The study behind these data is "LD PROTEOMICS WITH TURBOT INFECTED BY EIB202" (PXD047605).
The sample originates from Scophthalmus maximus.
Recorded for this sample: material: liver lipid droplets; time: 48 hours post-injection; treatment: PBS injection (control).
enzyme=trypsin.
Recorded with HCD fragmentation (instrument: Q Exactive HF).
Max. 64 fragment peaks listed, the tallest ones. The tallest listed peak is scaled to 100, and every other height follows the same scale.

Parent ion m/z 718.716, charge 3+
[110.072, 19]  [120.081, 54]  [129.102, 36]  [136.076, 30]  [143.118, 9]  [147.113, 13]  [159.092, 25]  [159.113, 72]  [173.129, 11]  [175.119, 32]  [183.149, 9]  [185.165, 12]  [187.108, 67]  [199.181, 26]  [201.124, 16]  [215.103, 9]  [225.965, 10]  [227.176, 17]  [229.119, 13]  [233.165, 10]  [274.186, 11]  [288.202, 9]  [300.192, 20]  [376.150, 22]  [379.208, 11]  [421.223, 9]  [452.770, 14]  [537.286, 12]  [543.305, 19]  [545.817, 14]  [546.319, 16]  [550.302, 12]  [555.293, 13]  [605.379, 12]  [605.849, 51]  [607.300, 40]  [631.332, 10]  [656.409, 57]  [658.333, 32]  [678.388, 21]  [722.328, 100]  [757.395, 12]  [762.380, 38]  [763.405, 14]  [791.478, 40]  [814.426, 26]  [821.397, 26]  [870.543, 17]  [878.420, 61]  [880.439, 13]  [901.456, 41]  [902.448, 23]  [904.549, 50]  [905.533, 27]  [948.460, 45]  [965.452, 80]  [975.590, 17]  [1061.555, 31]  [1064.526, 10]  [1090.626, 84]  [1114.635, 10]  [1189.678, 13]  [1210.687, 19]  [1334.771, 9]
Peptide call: SVLLQHILADVSGVDWM(ox)VR
Assignment confidence: very high, 99%
Other contenders: -
Modifications: oxidation on M17
Monoisotopic mass: 2153.1303 Da
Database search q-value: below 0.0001
Measured neutral mass: 2153.126 Da
Assignments:
* 175.119 = y1
* 274.186 = y2
* 421.223 = y3
* 607.300 = y4
* 722.328 = y5
* 821.397 = y6
* 878.420 = y7
* 965.452 = y8
* 1064.526 = y9
* 187.108 = b2
* 300.192 = b3
* 678.388 = b6
* 791.478 = b7
* 975.590 = b9
* 1090.626 = b10
* 545.817 = b10 2+
* 543.305 = y4-CH4SO
* 658.333 = y5-CH4SO
* 757.395 = y6-CH4SO
* 814.426 = y7-CH4SO
* 901.456 = y8-CH4SO
* 159.113 = a2
* 199.181 = internal LL-CO
* 215.103 = internal DV
* 227.176 = internal LL
* 379.208 = internal LQH
* 110.072 = immonium H
* 159.092 = immonium W
* 546.319 = b10 2+ isotope